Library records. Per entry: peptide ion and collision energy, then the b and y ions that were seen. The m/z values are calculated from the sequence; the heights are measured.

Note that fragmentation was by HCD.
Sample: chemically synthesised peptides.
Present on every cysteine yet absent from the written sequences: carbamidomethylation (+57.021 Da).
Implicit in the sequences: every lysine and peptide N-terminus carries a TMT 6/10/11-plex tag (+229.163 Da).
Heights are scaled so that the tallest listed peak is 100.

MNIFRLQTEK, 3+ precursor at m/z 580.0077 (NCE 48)
253.163 5 y2^2
361.211 34 b1
376.276 43 y1
446.257 9 b5^2
475.254 100 b2
502.309 3 y6^2
505.318 22 y2
575.843 3 y7^2
588.338 59 b3
606.366 24 y3
632.385 2 y8^2
689.406 4 y9^2
734.425 14 y4
735.406 17 b4
847.509 13 y5
1004.591 2 b6

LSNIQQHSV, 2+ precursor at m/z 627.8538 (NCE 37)
118.086 2 y1
205.118 7 y2
342.177 38 y3
343.254 19 b1
430.286 12 b2
470.236 2 y4
525.798 20 b7^2
544.329 100 b3
569.314 22 b8^2
598.294 2 y5
657.413 75 b4
785.472 90 b5
913.530 76 b6

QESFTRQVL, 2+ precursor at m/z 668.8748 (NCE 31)
132.102 10 y1
231.170 21 y2
358.229 42 b1
487.271 53 b2
489.764 89 b6^2
490.264 17 y8^2
553.793 63 b7^2
574.303 42 b3
603.327 100 b8^2
721.372 60 b4
822.419 39 b5
850.478 63 y7
979.521 77 y8

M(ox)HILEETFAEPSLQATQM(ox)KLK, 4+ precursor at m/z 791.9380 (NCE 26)
376.276 6 y1
435.241 6 b5^2
499.763 12 b6^2
550.286 24 b7^2
573.680 33 y11^3
611.883 6 y6^2
623.821 9 b8^2
627.349 6 b3
659.339 27 b9^2
711.431 9 y8^2
723.860 27 b10^2
740.433 3 b4
811.489 6 y10^2
860.016 100 y11^2
924.537 15 y12^2
960.055 18 y13^2
1033.590 6 y14^2
1446.714 3 b10

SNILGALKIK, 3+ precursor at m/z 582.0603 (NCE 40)
317.202 38 b1
376.276 100 y1
423.812 14 y3^2
431.245 74 b2
480.355 17 y4^2
489.360 69 y2
515.873 13 y5^2
544.329 58 b3
600.926 57 y7^2
628.411 51 b8^2
657.413 45 b4
684.953 21 b9^2
714.435 44 b5
785.472 60 b6
846.618 23 y3
898.556 32 b7
959.702 15 y4
1030.739 6 y5
1087.760 54 y6
1200.844 35 y7
1255.814 5 b8

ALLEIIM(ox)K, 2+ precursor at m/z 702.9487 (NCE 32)
301.207 64 b1
376.276 35 y1
414.291 77 b2
523.311 26 y2
527.375 65 b3
636.395 35 y3
656.418 100 b4
749.479 29 y4
769.502 79 b5
878.522 35 y5
882.586 58 b6
991.606 25 y6
1029.622 10 b7
1104.690 19 y7

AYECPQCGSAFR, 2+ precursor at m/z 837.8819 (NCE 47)
175.119 66 y1
301.207 100 b1
322.187 10 y2
393.224 8 y3
464.271 48 b2
480.257 5 y4
537.278 11 y5
593.313 61 b3
697.309 6 y6
753.344 39 b4
825.367 2 y7
850.397 1 b5
922.420 10 y8
978.455 4 b6
1082.451 5 y9
1211.493 2 y10
1374.557 2 y11

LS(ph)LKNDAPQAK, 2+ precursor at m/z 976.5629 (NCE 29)
343.254 17 b1
376.276 30 y1
447.313 19 y2
510.253 5 b2
665.398 7 y8^2
672.424 48 y4
721.940 16 y9^2
743.461 100 y5
805.439 7 y10^2
858.488 10 y6
972.531 13 y7
1094.638 3 b5
1209.664 15 b6
1280.702 5 b7
1329.789 6 y8
1442.873 6 y9

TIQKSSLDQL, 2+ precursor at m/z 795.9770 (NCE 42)
132.102 3 y1
260.160 3 y2
331.218 84 b1
444.302 46 b2
508.829 21 b5^2
552.345 36 b6^2
572.361 44 b3
608.887 12 b7^2
666.400 100 b8^2
730.430 7 b9^2
929.618 4 b4
1016.650 2 b5
1019.593 6 y7
1147.652 5 y8
1260.736 3 y9
1331.793 2 b8